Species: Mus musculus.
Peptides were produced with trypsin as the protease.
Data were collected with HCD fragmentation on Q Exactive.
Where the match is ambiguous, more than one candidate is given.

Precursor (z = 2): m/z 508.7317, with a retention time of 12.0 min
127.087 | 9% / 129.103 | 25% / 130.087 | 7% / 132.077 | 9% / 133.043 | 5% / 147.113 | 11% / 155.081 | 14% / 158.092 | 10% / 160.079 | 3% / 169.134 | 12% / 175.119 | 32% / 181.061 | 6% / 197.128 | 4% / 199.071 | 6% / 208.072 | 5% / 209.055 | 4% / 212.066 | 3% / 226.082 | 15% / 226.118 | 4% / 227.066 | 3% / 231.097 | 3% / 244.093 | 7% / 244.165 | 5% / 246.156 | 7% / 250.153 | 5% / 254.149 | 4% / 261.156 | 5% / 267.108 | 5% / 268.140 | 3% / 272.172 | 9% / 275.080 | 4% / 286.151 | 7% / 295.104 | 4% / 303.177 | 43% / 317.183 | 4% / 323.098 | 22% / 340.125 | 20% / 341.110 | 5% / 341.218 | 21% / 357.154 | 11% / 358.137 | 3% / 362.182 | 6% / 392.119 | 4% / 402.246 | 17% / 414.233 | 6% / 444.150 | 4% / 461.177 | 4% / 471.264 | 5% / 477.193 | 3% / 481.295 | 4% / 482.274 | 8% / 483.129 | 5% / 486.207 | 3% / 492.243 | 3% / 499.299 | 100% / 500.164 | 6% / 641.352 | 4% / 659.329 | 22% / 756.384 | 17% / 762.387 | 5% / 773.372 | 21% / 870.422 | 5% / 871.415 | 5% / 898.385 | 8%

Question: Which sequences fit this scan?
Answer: ENNC[+57.0215]PVGAR
Confidence: 99%
Other candidates: none in contention

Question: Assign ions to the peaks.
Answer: Imm-C(cam) = 133.043 | y1-NH3 = 158.092 | PV-CO internal = 169.134 | y1 = 175.119 | PV internal = 197.128 | b2-H2O = 226.082 | b2-NH3 = 227.066 | b2 = 244.093 | y2 = 246.156 | y5++ = 250.153 | PVG internal = 254.149 | NC[+57.0215] internal = 275.080 | y3-NH3 = 286.151 | y3 = 303.177 | b3-H2O = 340.125 | b3-NH3 = 341.110 | b3 = 358.137 | y4 = 402.246 | y5-NH3 = 482.274 | y5 = 499.299 | y6 = 659.329 | y7 = 773.372

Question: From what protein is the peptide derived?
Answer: Collagen alpha-5(VI) chain (Col6a5, A6H584), residues 1824 to 1832.

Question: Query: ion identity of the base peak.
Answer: m/z 499.299 = y5; the last 5 residues (PVGAR), charge 1+.